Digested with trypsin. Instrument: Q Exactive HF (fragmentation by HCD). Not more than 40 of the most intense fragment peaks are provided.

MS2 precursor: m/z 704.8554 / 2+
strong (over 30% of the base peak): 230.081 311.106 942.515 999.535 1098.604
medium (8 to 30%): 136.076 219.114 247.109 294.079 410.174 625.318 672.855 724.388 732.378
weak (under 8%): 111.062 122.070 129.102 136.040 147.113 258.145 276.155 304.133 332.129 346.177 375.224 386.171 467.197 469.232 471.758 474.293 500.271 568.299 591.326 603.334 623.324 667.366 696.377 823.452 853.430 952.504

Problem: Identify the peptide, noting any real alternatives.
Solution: YM(ox)VGPIEEVVEK
Estimated confidence: 99%

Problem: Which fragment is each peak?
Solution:
* 1098.604 = y10
* 999.535 = y9
* 311.106 = b2
* 942.515 = y8
* 136.076 = Imm-Y
* 410.174 = b3
* 672.855 = precursor-CH4SO++
* 247.109 = b2-CH4SO
* 732.378 = y6
* 147.113 = y1
* 603.334 = y5
* 276.155 = y2
* 375.224 = y3
* 471.758 = y8++
* 467.197 = b4
* 474.293 = y4
* 568.299 = int(PIEEV)
* 623.324 = y11++
* 129.102 = y1-H2O
* 346.177 = b3-CH4SO
* 258.145 = y2-H2O
* 667.366 = int(PIEEVV)
* 500.271 = y9++
* 591.326 = y11-CH4SO++
* 304.133 = int(M(ox)VG)
* 469.232 = int(PIEE)

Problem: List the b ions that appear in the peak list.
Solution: b2, b3 and b4.

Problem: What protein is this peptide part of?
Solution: ATP synthase subunit beta (atp5f1b, A0A8D3C1A9), residues 542 to 553 (other genes whose proteins hold it: 1).

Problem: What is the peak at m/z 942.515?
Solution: The peak at m/z 942.515 comes from y8, that is, the last 8 residues (PIEEVVEK), charge 1+.